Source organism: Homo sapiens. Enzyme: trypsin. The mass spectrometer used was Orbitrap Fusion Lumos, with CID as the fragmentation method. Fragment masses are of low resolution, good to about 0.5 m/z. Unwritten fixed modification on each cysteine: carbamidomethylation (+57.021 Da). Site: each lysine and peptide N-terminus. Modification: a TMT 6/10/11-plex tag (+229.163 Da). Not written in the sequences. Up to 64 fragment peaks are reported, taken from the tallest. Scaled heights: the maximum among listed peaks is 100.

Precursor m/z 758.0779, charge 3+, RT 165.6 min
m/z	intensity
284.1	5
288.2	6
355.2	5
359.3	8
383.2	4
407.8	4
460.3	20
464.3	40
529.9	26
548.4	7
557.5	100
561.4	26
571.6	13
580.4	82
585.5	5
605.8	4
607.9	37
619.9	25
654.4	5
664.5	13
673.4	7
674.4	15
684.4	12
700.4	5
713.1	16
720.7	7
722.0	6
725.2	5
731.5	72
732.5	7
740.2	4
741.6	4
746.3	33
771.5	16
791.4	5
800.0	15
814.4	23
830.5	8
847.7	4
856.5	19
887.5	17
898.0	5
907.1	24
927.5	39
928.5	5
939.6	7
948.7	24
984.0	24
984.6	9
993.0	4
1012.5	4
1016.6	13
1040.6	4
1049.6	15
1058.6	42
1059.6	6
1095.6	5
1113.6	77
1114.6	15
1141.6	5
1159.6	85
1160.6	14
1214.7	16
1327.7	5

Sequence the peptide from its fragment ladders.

The precursor's neutral mass is 2271.212 Da, given m/z 758.0779 and charge 3+.

In the y series, reading runs from the C-terminus and begins at water plus a proton (19.018):
y2 288.2: +269.2 = a gap that could be L/I + R
y3 359.3: +71.1 = A
y4 460.3: +101.0 = T
y5 561.4: +101.1 = T
y6 674.4: +113.0 = L/I
y7 731.5: +57.1 = G
y8 830.5: +99.0 = V
y9 887.5: +57.0 = G
y10 1016.6: +129.1 = E
y11 1113.6: +97.0 = P
y12 1214.7: +101.1 = T
Last y ion to MH+: 1057.5 = an unresolved gap

b series, read from the N-terminus, starting from a proton (1.007):
b ion 585.5: +584.5 = an unresolved gap
b ion 700.4: +114.9 = D
b ion 814.4: +114.0 = N
b ion 927.5: +113.1 = L/I
b ion 1058.6: +131.1 = M
b ion 1159.6: +101.0 = T

Combined: {584.5}DNLMTPEGVGLTTA{269.2}. These steps give only the mass of each gap. Any L could be I.

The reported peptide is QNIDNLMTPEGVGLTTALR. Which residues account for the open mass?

- (+229.16)-QNI: calculated 584.349, observed 584.5
- LR: calculated 269.185, observed 269.2
Peptide mass: 2271.210 Da (calculated).

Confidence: high, 99%
Fragment annotation: 288.2 y2; 359.3 y3; 460.3 y4; 464.3 b6^2; 529.9 b7^2; 548.4 y11-18^2; 557.5 y11^2 or a3; 561.4 y5; 580.4 b8^2; 585.5 b3; 607.9 y12^2; 619.9 b9-18^2; 664.5 y13-18^2; 673.4 y13^2; 674.4 y6; 684.4 b10-18^2; 700.4 b4; 713.1 b11-18^2; 722.0 b11^2; 731.5 y7; 732.5 y7 iso1; 771.5 b12^2; 800.0 b13^2; 814.4 b5; 830.5 y8; 847.7 b14-18^2; 856.5 b14^2; 887.5 y9; 898.0 b15-18^2; 907.1 b15^2; 927.5 b6; 928.5 b6 iso1; 948.7 b16-18^2; 984.0 b17-18^2; 993.0 b17^2; 1016.6 y10; 1049.6 b18^2; 1058.6 b7; 1059.6 b7 iso1; 1095.6 y11-18; 1113.6 y11; 1114.6 y11 iso1; 1141.6 b8-18; 1159.6 b8; 1160.6 b8 iso1; 1214.7 y12